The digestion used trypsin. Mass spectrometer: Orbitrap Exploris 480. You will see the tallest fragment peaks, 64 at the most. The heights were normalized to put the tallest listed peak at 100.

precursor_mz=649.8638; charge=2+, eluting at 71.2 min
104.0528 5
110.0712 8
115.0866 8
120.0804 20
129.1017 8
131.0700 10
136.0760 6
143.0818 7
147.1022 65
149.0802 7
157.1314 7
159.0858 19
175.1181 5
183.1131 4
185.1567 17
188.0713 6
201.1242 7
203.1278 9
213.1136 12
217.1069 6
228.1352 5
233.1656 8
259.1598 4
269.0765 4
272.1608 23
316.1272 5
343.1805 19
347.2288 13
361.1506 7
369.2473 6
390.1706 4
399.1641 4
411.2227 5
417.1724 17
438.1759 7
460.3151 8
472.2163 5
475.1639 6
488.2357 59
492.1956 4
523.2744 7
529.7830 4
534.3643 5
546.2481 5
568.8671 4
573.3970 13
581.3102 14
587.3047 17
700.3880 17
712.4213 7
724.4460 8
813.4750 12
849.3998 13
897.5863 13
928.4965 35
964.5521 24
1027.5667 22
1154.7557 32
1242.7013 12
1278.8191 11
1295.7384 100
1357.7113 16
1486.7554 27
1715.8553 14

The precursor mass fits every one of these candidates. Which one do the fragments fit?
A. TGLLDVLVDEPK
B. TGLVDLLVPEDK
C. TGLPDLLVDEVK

Option: B; peptide: TGLVDLLVPEDK.

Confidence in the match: high, 99%
Fragment ions:
129.1017 y1-H2O
272.1608 b3
488.2357 y4
587.3047 y5
700.3880 y6
712.4213 b7
813.4750 y7
928.4965 y8
1027.5667 y9